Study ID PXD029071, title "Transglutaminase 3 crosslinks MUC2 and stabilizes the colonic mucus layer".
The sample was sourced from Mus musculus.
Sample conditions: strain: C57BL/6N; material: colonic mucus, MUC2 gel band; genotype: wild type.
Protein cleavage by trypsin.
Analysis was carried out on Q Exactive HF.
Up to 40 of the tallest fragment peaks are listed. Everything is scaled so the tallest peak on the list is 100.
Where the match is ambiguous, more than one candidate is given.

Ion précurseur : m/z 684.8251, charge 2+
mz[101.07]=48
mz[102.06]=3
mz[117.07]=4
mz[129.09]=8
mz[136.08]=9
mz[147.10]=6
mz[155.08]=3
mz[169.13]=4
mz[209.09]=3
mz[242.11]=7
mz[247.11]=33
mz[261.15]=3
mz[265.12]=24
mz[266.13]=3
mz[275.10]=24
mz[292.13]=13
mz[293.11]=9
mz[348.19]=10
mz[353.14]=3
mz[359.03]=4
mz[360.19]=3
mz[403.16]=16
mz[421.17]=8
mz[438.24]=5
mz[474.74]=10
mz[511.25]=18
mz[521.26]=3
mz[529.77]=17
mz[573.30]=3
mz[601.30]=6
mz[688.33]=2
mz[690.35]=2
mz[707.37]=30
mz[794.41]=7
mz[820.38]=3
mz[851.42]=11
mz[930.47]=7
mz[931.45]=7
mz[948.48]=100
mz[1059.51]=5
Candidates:
- EYQPGSPVYSNK (99%)
Formula: C61H89N15O21; Theoretical neutral mass: 1367.6357 Da; Precursor mass error: -0.1 ppm; Intensity explained: 83%; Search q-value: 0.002; Termini: one end was not made by the enzyme
Peak annotations:
ion	m/z
y2	261.15
y3	348.19
y4	511.25
y6	707.37
y7	794.41
y8	851.42
y9	948.48
y9²⁺	474.74
b2	293.11
b3	421.17
y6-NH3	690.35
y9-H2O	930.47
y9-NH3	931.45
y10-NH3	1059.51
y10-H2O²⁺	529.77
b2-H2O	275.10
b3-H2O	403.16
a2	265.12
int. PG	155.08
int. PGS	242.11
int. YQ	292.13
int. PVY	360.19
int. PGSPV	438.24
int. PGSPVY	601.30
imm Q	101.07
imm Y	136.08